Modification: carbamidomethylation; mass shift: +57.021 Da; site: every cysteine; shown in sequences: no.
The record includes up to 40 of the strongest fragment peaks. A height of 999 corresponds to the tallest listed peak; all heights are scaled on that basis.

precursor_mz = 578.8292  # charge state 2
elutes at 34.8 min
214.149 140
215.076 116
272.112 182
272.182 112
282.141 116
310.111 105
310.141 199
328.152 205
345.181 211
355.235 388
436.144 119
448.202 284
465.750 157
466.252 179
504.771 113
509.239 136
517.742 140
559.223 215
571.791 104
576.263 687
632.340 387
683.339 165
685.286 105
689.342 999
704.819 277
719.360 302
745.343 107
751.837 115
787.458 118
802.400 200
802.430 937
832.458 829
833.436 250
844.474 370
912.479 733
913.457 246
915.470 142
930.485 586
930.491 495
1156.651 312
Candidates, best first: {"ILQILQEDGK": 0.99}
Calculated monoisotopic mass: 1155.6499 Da
Mass error: -5.3 ppm
Share of listed intensity explained: 49%
Cleavages seen: 5 of 9
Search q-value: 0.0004
Peak identities:
- y6, 689.34
- y7, 802.43
- y8-H2O, 912.48
- y5, 576.26
- y8, 930.49
- b3, 355.24
- precursor, 1156.65
- y4, 448.20
- y8-NH3, 913.46
- y6++, 345.18
- y8++ isotope, 466.25
- y8++, 465.75

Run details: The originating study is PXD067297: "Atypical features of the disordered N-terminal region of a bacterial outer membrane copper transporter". Sample organism: Caulobacter vibrioides NA1000. Sample details: strain: NA1000; medium: PYE. Cleavage enzyme: trypsin. The mass spectrometer was timsTOF Pro.